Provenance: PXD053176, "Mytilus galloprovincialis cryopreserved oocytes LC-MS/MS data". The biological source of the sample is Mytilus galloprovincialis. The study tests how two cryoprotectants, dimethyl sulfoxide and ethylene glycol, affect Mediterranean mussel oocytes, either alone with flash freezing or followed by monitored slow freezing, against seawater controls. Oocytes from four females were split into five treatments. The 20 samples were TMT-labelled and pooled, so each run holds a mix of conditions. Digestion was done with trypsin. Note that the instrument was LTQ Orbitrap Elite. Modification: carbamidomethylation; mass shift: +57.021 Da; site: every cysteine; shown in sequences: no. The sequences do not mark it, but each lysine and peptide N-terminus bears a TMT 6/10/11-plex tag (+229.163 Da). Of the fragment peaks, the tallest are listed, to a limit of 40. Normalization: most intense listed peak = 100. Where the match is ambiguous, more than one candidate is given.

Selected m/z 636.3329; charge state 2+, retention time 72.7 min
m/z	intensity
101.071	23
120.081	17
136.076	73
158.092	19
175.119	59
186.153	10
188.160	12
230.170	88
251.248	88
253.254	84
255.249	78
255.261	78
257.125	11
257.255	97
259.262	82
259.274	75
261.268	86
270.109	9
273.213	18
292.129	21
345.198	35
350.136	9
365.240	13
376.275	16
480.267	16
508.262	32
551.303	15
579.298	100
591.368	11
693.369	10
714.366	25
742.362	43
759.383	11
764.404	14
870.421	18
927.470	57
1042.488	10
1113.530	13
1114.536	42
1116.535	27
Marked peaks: immonium Q = 101.071 | immonium Y = 136.076 | y1-NH3 = 158.092 | y1 = 175.119 | intact tag = 230.170 | b1 = 345.198 | a2 = 480.267 | b2 = 508.262 | a3 = 551.303 | b3 = 579.298 | y5 = 693.369 | a4 = 714.366 | b4 = 742.362 | y6 = 764.404 | b5 = 870.421 | y7 = 927.470
Peptide candidates:
1. DYAYQQVR - 99%
Modifications: only the fixed ones | Formula: C54[13C]4H87N14[15N]O17 | Error: +0.3 ppm | Explained intensity: 41% | Protein's organism: Mytilus galloprovincialis | Observed mass: 1270.651 Da | Order not fixed by the main ion series: Q6-V7